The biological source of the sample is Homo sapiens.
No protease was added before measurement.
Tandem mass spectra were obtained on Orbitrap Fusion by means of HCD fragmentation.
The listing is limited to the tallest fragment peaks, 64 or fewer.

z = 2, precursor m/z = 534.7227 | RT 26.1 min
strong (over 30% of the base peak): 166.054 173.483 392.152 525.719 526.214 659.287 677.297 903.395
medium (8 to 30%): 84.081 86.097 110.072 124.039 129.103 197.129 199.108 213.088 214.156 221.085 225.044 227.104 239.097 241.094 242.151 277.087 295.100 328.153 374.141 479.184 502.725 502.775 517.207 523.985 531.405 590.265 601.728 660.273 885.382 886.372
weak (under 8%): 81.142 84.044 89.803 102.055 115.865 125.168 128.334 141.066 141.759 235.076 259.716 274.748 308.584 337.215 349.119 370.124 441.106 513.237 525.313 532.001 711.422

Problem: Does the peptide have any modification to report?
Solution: Yes, as follows: oxidation on M9.

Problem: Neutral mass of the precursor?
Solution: M = (m/z − 1.00728) × 2 = 1067.431 Da.

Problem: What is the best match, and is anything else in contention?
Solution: TPEFMAPEM(ox)
Assignment confidence: near certain

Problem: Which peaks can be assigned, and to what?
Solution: 84.044: Imm-E-H2O | 102.055: Imm-E | 166.054: y1 | 199.108: b2 | 227.104: internal PE | 277.087: y2-H2O | 295.100: y2 | 328.153: b3 | 374.141: y3-H2O | 392.152: y3 | 502.725: prec-CH4SO 2+ | 525.719: prec-H2O 2+ | 526.214: prec-NH3 2+ | 659.287: b6-H2O | 677.297: b6 | 885.382: b8-H2O | 903.395: b8

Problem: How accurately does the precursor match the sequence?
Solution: Taking 534.7225 as the calculated m/z, the error equals +0.4 ppm.